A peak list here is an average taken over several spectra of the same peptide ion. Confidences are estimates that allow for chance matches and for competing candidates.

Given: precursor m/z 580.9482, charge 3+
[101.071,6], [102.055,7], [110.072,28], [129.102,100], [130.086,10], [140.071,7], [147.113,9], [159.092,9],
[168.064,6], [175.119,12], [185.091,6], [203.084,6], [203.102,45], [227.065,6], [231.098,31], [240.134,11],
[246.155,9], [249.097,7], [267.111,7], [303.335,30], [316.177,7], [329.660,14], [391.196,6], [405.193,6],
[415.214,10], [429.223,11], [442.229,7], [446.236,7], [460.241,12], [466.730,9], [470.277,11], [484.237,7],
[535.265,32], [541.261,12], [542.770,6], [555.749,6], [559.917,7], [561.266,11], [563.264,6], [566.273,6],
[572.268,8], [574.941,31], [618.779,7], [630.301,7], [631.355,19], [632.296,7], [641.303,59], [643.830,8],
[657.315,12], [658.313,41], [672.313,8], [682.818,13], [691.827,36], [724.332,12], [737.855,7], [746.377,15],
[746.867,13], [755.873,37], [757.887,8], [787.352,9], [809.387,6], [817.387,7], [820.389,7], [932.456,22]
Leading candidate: TEKTPDHWDQRAEK
Est. probability: 0.99
Molecular formula: C74H113N23O26
Calculated monoisotopic mass: 1739.8227 Da
Share of listed intensity explained: 65%
Order taken from the database: P5-D6, Q10-E13
Interpreted peaks: Q immonium (101.071), E immonium (102.055), H immonium (110.072), y1-H2O+ (129.102), y1-NH3+ (130.086), y1+ (147.113), W immonium (159.092), a2+ (203.102), b2+ (231.098), y5++ (316.177), b7++ (405.193), b4-H2O+ (442.229), b4+ (460.241), y7++ (466.730), y8++ (535.265), b9++ (555.749), parent-H2O+++ (574.941), y5+ (631.355), y10-H2O++ (632.296), y10++ (641.303), b6+ (672.313), y11-H2O++ (682.818), y11++ (691.827), b12-H2O++ (724.332), y6+ (746.377), y12-H2O++ (746.867), y12++ (755.873), b7+ (809.387), y13++ (820.389), y7+ (932.456)

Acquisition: In terms of species, the sample is from Escherichia coli. These are HCD spectra.